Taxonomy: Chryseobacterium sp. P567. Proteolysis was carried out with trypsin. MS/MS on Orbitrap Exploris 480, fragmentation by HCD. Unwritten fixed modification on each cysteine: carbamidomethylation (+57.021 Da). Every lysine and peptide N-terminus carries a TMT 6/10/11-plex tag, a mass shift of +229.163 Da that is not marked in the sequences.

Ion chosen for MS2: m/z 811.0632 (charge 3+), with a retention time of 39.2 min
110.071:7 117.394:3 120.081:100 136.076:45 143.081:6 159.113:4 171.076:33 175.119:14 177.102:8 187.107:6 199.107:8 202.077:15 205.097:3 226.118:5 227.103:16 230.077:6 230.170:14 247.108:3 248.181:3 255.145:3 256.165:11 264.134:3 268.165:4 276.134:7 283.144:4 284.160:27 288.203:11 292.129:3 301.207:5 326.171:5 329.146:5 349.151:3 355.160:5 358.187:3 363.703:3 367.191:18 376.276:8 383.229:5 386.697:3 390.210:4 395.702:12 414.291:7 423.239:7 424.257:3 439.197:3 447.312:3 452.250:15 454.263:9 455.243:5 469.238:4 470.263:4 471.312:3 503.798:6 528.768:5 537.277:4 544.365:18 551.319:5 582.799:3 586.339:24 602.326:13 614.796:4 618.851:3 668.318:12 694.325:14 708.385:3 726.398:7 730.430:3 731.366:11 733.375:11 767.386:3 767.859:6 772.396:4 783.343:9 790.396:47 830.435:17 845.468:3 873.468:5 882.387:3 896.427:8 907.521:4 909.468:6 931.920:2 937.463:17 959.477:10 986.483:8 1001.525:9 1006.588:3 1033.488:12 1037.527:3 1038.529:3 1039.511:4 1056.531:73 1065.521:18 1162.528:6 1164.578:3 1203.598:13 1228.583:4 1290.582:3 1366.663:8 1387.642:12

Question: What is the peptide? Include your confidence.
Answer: AIGDM(ox)GFQYFPEVEANEIR 0.99

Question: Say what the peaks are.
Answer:
* 120.081 = imm F
* 136.076 = imm Y
* 175.119 = y1
* 177.102 = int GF-28
* 199.107 = int PE-28
* 205.097 = int GF
* 227.103 = int PE
* 230.170 = whole tag
* 264.134 = int QY-28
* 276.134 = int FQ
* 288.203 = y2
* 292.129 = int QY
* 301.207 = b1
* 326.171 = int PEV
* 414.291 = b2
* 439.197 = int FQY
* 471.312 = b3
* 528.768 = y9^2
* 586.339 = b4
* 602.326 = y5
* 726.398 = b6-64
* 731.366 = y6
* 733.375 = b5
* 790.396 = b6
* 830.435 = y7
* 873.468 = b7-64
* 909.468 = a7
* 937.463 = b7
* 959.477 = y8
* 1001.525 = b8-64
* 1037.527 = a8
* 1038.529 = y9-18
* 1039.511 = y9-17
* 1056.531 = y9
* 1065.521 = b8
* 1203.598 = y10
* 1228.583 = b9
* 1366.663 = y11

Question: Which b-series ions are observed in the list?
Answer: b1, b2, b3, b4, b5, b6, b7, b8 and b9.

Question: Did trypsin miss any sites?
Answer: No missed sites.

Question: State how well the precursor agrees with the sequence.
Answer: Calculation gives m/z 811.0649, hence an error of -2.1 ppm.

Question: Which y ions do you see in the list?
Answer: y1, y2, y5, y6, y7, y8, y9, y10 and y11.